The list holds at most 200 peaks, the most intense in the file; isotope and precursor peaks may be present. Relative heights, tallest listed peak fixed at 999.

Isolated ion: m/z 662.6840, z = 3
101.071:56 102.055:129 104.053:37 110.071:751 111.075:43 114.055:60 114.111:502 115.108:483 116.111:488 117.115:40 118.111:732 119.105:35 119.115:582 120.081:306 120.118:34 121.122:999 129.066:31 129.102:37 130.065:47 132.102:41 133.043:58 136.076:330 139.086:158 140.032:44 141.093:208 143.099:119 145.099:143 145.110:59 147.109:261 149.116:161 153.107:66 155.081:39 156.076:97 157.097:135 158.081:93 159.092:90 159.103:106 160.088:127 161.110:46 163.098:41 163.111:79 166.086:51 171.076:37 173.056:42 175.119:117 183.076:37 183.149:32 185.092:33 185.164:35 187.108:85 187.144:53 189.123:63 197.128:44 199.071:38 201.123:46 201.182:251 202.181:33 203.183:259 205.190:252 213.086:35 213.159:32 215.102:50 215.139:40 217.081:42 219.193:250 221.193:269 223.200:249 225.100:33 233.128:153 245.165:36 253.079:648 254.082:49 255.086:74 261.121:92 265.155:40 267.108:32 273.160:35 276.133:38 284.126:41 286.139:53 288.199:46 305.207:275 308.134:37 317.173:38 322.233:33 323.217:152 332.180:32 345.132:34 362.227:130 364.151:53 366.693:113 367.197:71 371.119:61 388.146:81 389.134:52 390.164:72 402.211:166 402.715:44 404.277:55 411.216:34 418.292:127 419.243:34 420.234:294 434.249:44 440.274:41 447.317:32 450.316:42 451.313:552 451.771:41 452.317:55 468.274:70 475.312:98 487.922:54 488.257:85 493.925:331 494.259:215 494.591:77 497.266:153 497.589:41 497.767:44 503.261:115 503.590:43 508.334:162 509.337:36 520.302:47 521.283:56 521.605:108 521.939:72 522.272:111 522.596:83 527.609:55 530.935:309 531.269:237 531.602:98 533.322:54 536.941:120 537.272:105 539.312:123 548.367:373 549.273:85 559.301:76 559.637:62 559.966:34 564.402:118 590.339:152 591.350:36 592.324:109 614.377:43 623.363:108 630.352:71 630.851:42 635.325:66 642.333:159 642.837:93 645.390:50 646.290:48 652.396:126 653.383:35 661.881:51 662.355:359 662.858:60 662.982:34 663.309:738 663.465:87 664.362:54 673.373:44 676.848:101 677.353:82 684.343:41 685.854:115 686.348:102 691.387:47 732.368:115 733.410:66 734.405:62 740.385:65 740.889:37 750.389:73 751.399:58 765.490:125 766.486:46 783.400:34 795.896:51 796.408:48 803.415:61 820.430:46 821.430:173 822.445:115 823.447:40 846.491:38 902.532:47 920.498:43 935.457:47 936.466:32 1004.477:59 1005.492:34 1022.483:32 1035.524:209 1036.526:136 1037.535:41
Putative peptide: (itraq8)-YAILHHEDSHTIVF
Chance of being right: 0.60
Precursor neutral mass: 1985.030 Da
Fragment ions: E immonium (102.06), H immonium (110.07), H immonium isotope (111.08), reporter ion (114.11), reporter ion (115.11), reporter ion (116.11), reporter ion (117.12), reporter ion (118.11), reporter ion (119.11), reporter ion (119.12), reporter ion (120.12), reporter ion (121.12), Y immonium (136.08), y(1) (166.09), y(2) (265.16), a(1) (440.27), b(5) 2+ (451.77), b(1) (468.27), b(6) 2+ (520.30), b(2) (539.31), b(8) 2+ (642.33), b(8) 2+ isotope (642.84), b(3) (652.40), b(9)-H2O 2+ (676.85), b(9)-H2O 2+ isotope (677.35), b(9) 2+ (685.85), b(11)-H2O 2+ (795.90), b(5) (902.53)

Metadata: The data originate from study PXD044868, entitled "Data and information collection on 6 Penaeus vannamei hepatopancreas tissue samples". Sample: Penaeus vannamei. Sample conditions: material: hepatopancreas; treatment: white spot syndrome virus infection; time: 12 h post infection. The digesting enzyme was trypsin. MS/MS acquired on Q Exactive HF.